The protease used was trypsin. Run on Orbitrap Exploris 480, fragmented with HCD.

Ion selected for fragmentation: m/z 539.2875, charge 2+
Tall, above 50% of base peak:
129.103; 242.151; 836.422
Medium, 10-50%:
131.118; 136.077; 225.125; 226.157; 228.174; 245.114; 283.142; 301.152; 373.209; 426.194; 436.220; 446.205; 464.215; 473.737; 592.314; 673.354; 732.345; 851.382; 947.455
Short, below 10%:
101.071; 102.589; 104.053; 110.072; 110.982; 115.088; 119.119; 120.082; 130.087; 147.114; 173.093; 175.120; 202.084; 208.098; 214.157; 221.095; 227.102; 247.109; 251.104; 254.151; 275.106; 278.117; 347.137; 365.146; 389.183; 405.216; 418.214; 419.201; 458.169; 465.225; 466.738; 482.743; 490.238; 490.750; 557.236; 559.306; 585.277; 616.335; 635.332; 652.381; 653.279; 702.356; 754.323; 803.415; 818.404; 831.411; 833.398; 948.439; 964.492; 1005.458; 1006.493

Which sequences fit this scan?
IQYGGSVKPE, high

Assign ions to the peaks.
101.071 is Imm-Q, 136.077 is Imm-Y, 202.084 is internal GGS, 214.157 is a2, 225.125 is b2-NH3, 227.102 is y2-H2O, 242.151 is b2, 245.114 is y2, 278.117 is internal YGG, 301.152 is internal GGSV, 365.146 is internal YGGS, 373.209 is y3, 405.216 is b3, 473.737 is y9-H2O++, 482.743 is y9++, 559.306 is y5, 616.335 is y6, 673.354 is y7, 818.404 is y8-H2O, 836.422 is y8, 947.455 is y9-NH3

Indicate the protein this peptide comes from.
Triosephosphate isomerase (tpiA, A0A1M6C4Q7, Desulfofundulus thermosubterraneus), residues 208 to 217.